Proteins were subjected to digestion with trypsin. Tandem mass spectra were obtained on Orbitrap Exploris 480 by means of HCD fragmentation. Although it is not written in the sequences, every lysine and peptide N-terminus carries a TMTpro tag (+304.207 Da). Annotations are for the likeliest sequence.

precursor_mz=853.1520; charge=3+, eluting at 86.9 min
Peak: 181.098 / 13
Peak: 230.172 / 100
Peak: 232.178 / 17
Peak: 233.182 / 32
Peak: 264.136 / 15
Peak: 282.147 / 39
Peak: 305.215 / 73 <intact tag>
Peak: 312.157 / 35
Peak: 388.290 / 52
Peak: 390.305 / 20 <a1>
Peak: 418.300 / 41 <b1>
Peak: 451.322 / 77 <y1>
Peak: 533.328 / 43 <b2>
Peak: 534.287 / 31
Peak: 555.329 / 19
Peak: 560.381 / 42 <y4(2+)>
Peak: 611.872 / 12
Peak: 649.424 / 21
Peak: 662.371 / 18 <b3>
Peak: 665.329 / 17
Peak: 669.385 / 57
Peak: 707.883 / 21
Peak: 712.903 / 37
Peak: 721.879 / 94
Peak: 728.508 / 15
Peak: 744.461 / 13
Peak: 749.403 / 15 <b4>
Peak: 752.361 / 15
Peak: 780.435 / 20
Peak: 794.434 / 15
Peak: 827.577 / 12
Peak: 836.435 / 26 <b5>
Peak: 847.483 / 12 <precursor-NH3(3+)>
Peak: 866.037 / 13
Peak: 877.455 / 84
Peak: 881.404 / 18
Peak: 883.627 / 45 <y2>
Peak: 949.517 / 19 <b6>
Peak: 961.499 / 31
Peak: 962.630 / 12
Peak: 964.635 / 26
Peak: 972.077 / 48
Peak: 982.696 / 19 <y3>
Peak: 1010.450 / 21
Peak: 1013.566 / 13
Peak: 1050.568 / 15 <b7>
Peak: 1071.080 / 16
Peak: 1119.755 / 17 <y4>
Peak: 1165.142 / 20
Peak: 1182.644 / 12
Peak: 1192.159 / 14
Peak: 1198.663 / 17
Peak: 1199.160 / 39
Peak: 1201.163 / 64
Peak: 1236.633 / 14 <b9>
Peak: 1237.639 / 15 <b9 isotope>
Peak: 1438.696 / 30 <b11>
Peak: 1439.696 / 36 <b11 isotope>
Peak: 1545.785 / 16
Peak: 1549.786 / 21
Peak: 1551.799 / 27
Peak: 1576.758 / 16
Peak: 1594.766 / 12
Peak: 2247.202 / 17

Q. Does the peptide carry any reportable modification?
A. No.

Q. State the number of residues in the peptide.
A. It has 15 residues.

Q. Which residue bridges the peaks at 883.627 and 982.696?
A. The two peaks differ by 99.069; this matches valine (V), residue mass 99.068.

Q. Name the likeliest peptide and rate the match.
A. IDESSLTGESDHVKK
P(correct): 99%
Lower-ranked matches: none close

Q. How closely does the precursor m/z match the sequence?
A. The expected m/z is 853.1478, making the error +4.9 ppm.